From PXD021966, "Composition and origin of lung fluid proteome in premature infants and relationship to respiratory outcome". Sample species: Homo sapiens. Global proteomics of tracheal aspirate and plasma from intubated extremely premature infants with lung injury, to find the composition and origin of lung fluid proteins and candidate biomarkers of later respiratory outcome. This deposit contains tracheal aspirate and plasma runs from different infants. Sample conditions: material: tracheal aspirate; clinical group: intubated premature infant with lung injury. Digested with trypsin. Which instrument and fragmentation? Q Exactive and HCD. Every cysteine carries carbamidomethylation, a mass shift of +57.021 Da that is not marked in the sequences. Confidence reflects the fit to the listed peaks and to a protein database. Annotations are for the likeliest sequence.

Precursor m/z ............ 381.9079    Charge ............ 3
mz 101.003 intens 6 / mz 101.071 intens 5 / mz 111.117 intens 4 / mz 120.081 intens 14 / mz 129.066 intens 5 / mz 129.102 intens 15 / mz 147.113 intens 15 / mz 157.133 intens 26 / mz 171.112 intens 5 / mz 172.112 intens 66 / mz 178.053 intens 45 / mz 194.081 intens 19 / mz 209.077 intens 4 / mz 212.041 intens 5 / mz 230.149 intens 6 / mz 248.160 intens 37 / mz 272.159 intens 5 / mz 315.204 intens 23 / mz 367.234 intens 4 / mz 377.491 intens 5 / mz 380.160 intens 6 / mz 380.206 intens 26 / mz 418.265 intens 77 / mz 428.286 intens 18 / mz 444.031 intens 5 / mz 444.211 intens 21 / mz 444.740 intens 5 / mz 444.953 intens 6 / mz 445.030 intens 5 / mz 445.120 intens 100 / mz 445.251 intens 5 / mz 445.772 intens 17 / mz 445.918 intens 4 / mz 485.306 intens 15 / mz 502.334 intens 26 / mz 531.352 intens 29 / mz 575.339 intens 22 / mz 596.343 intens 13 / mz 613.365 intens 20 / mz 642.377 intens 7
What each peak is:
101.071: Q immonium
129.102: y1-H2O
147.113: y1
230.149: y2-H2O
248.160: y2
272.159: internal GIT
315.204: b3
418.265: y4
428.286: b4
485.306: b5
531.352: y5
596.343: b6-NH3
613.365: b6
642.377: y6-NH3
Best hit: KSVLGQLGITK
Assignment confidence: firm, 99%
Mods: none
Chemical formula: C51H94N14O15
Monoisotopic mass: 1142.7023 Da
Precursor mass error: -0.4 ppm
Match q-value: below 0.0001
Taxon: Homo sapiens
Precursor neutral mass: 1142.702 Da
Stretches of unproven order: K1-V3, G8-I9